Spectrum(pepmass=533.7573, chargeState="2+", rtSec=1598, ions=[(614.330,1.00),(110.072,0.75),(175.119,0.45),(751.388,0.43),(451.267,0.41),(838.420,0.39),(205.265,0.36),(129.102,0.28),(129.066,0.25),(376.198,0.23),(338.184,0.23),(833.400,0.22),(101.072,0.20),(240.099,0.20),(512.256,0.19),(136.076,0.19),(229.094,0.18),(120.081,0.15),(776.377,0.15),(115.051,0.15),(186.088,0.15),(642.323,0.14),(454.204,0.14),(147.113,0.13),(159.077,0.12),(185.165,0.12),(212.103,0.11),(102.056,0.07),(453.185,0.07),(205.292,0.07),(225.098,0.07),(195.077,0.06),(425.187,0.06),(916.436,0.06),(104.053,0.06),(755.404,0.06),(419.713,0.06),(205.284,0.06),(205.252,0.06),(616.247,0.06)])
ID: (+43.01)-ANSHYLYR
Match confidence: 0.99
Modified residues: carbamylation on the N-terminus
Formula: C47H67N15O14
Theoretical neutral mass: 1065.4992 Da
Precursor mass error: +0.8 ppm
Cleavages seen: 7 of 7
Species: Homo sapiens
Measured neutral mass: 1065.500 Da
Residues the ladder does not order: none
What each peak is: 175.119 (y1), 338.184 (y2), 451.267 (y3), 614.330 (y4), 751.388 (y5), 376.198 (y5(2+)), 838.420 (y6), 419.713 (y6(2+)), 115.051 (b1), 229.094 (b2), 453.185 (b4), 616.247 (b5), 425.187 (a4), 225.098 (int(SH)), 110.072 (H immonium), 136.076 (Y immonium)

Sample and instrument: The sample analysed here came from Homo sapiens. Experimental condition: strain: U2OS; material: cells; method: Q Exactive HF. The digestion used trypsin. MS2 fragmentation method: HCD.